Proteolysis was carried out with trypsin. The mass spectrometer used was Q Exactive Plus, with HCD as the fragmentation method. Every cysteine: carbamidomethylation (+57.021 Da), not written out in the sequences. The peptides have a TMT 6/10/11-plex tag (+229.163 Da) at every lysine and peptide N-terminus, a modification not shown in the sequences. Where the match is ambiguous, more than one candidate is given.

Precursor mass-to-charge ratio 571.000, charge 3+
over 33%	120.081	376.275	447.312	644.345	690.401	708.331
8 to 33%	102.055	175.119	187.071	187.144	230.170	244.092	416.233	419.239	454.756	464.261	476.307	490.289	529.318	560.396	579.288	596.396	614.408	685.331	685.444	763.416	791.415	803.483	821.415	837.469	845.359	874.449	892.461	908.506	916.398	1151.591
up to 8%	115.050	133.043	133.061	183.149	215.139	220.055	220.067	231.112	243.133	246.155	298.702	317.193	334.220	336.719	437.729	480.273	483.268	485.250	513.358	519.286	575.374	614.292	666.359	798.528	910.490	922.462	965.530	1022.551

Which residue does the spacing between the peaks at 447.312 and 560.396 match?
Observed difference: 113.084. Matching residue: leucine or isoleucine (L/I). Residue mass: 113.084.

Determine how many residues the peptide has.
Residue count: 12.

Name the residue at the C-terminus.
It is lysine (K).

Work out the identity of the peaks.
376.275 -> y(1) +K, 447.312 -> y(2) +A, 560.396 -> y(3) +L, 803.483 -> y(6) +GGE, 476.307 -> b(2) +FV, 575.374 -> b(3) +V, 690.401 -> b(4) +D, 837.469 -> b(5) +F, 908.506 -> b(6) +A, 965.530 -> b(7) +G, 1022.551 -> b(8) +G, 1151.591 -> b(9) +E, 115.050 -> int. GG, 187.071 -> int. GE, 215.139 -> int. EL-CO, 243.133 -> int. EL, 244.092 -> int. GGE, 102.055 -> imm. E, 120.081 -> imm. F, 230.170 -> tag ion

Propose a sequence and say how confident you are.
FVVDFAGGELAK [99%]
Likely interfering peptide: DALDFTIEDFAAR, 3+, precursor 571.63. Ions: 175.119 -> y(1), 246.155 -> y(2), 317.193 -> y(3), 416.233 -> b(2), 464.261 -> y(4), 529.318 -> b(3), 579.288 -> y(5), 644.345 -> b(4), 708.331 -> y(6), 791.415 -> b(5), 821.415 -> y(7), 892.461 -> b(6), 922.462 -> y(8)